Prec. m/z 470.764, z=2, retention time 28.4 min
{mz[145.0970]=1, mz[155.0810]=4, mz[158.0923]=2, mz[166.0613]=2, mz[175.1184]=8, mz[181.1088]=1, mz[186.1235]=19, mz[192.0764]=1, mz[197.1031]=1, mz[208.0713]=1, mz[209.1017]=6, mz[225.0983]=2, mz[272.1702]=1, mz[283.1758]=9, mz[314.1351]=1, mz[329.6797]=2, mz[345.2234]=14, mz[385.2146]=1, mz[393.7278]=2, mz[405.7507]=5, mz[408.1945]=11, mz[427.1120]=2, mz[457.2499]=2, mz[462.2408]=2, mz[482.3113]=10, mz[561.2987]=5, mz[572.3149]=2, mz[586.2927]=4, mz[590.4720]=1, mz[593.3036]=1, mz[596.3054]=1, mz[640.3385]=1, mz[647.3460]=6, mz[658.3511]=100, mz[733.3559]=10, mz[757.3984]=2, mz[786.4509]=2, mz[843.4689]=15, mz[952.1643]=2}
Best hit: PGKPTDLGR (99%)
PTMs: none
Chemical formula: C40H69N13O13
Bonds covered: 6 of 8
Fragment matches:
ion	m/z
y(6)	658.3511
internal-GK	186.1235
y(8)	843.4689
y(3)	345.2234
b(3)	283.1758
y(1)	175.1184
y(5)	561.2987
b(2)	155.0810
y(7)	786.4509
y(6) 2+	329.6797
y(1)-NH3	158.0923
y(7) 2+	393.7278
b(6)	596.3054
y(6)-H2O	640.3385
y(7)-NH3 2+	385.2146
internal-PTD	314.1351

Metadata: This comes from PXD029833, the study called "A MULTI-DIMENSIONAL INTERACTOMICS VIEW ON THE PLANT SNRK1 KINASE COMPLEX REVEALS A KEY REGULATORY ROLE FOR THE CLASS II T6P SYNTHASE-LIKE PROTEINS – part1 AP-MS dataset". This sample is of Arabidopsis thaliana origin. Digestion: trypsin.